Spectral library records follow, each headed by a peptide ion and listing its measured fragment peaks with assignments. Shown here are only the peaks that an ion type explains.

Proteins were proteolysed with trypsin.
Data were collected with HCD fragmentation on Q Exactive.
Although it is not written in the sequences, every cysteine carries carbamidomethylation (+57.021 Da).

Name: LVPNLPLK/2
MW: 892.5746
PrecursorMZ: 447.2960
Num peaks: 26
70.07 39 Imm-P
72.08 58 Imm-V
84.08 10 Imm-K-NH3
86.10 100 Imm-L/I
87.06 2 Imm-N
129.10 16 y1-H2O
130.09 8 y1-NH3
147.11 17 y1
183.15 3 internal LP-CO
184.11 2 internal PN-CO
185.16 73 a2
197.13 1 internal VP
211.14 5 internal LP
212.10 17 internal PN
213.16 16 b2
260.20 2 y2
325.19 9 internal PNL
332.70 3 y6-NH3++
339.24 2 y3-H2O
341.22 26 y6++
357.25 27 y3
422.24 3 internal PNLP
470.33 6 y4
535.32 3 internal PNLPL
584.38 6 y5
681.43 30 y6
How sure: 0.99

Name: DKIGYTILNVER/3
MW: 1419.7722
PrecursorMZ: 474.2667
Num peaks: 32
102.06 8 Imm-E
112.09 5 Imm-R-NH3
136.08 29 Imm-Y
158.09 7 y1-NH3
175.12 56 y1
186.12 11 internal NV-CO
187.14 10 internal TI-CO
199.18 27 internal IL-CO
201.12 8 internal VE-CO
214.12 6 internal NV
215.14 6 internal TI
226.12 10 b2-H2O
227.18 9 internal IL
228.13 15 internal LN
229.12 7 internal VE
244.13 10 b2
287.13 9 y2-NH3
304.16 17 y2
339.20 5 b3-H2O
357.21 7 b3
403.23 24 y3
435.22 6 internal IGYT
500.25 19 y4-NH3
517.27 100 y4
577.30 8 b5
613.33 8 y5-NH3
630.36 82 y5
660.33 20 b6-H2O
678.35 22 b6
743.44 8 y6
773.42 7 b7-H2O
791.43 13 b7
How sure: 0.99

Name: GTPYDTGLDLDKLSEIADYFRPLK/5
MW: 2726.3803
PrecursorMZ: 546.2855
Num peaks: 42
189.09 19 internal DT-CO
201.12 96 internal LS
217.08 28 internal DT
229.12 43 internal LD
233.13 93 internal PY-CO
244.13 31 internal DK
251.10 20 internal YD-CO
261.12 28 internal PY
274.10 14 internal DTG
279.10 16 internal YD
300.16 22 internal IAD
312.16 16 internal LSE-H2O
330.17 16 internal LSE
357.21 17 internal LDK
357.25 30 y3
376.15 100 internal PYD
412.24 60 y6++
469.76 21 y7++
470.26 25 y7++ 13C
477.20 13 internal TPYD
505.28 70 y8++
513.35 23 y4
516.21 29 b5-H2O
534.22 51 b5
561.82 28 y9++
565.64 16 y14+++
565.98 22 y14+++ 13C
603.34 15 y15+++
641.68 70 y16+++
647.31 16 internal PYDTGL
660.42 75 y5
669.86 38 y11++
674.28 36 b7-H2O
692.29 25 b7
726.40 34 y12++
790.45 16 y13++
823.48 74 y6
938.51 95 y7
962.02 17 y16++
1009.55 99 y8
1122.63 17 y9
1338.71 16 y11
How sure: 0.99

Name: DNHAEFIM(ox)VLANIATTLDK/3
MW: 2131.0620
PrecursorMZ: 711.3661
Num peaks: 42
147.11 16 y1
157.13 8 internal LA-CO
185.13 11 internal LA
185.16 14 internal VL-CO
186.09 18 internal AN
187.14 8 internal TL-CO
200.14 17 internal NI-CO
213.16 13 internal VL
215.14 7 internal TL
228.13 20 internal NI
261.13 8 internal IM(ox)
262.14 35 y2
299.17 28 internal LAN
330.16 7 internal TLD
349.12 9 b3-H2O
360.19 8 internal IM(ox)V
367.14 23 b3
375.22 21 y3
414.19 19 b7++
438.17 25 b4
476.27 32 y4
487.71 79 b8++
537.24 17 b9++
537.74 17 b9++ 13C
567.22 46 b5
577.32 40 y5
630.35 7 y6-H2O
648.36 80 y6
686.29 12 a6
714.29 78 b6
761.44 29 y7
799.37 9 a7
827.37 87 b7
858.46 7 y8-NH3
875.48 58 y8
910.41 7 b8-CH4SO
929.50 12 y9-NH3
946.52 100 y9
974.40 94 b8
1059.60 33 y10
1073.47 57 b9
1158.67 16 y11
How sure: 0.99